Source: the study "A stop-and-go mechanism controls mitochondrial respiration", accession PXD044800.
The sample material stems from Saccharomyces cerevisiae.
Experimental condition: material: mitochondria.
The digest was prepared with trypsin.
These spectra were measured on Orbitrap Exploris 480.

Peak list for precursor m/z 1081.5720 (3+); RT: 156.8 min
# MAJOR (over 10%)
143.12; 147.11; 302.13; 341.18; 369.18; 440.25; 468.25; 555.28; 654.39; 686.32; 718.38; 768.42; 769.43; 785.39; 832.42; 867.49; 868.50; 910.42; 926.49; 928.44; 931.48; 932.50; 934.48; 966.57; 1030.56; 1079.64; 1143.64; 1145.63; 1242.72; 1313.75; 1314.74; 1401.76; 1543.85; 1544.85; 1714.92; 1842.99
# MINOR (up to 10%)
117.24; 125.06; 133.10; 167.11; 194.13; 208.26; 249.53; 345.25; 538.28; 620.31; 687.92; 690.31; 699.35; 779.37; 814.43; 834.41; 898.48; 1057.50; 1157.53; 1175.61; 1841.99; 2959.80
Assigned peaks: y1+ (147.11), internal TEA (302.13), a4+ (341.18), y3+ (345.25), b4+ (369.18), a5+ (440.25), b5+ (468.25), b6+ (555.28), y6-CH4SO+ (654.39), y6+ (718.38), y7-CH4SO+ (768.42), y7-H2O+ (814.43), y7+ (832.42), b10-H2O+ (910.42), b10+ (928.44), y8+ (931.48), y9+ (1030.56), b11-H2O+ (1057.50), y10-CH4SO+ (1079.64), y10+ (1143.64), b12-NH3+ (1157.53), y11+ (1242.72), y12+ (1313.75), y14+ (1543.85), y18+ (1841.99), y18+ isotope (1842.99)
ID: [-18.0106]-ESGIVSTGNTFVAGVGAGITEAVLVVNPM[+15.9949]EVVK - long shot, 35% / none of these - likely, 65%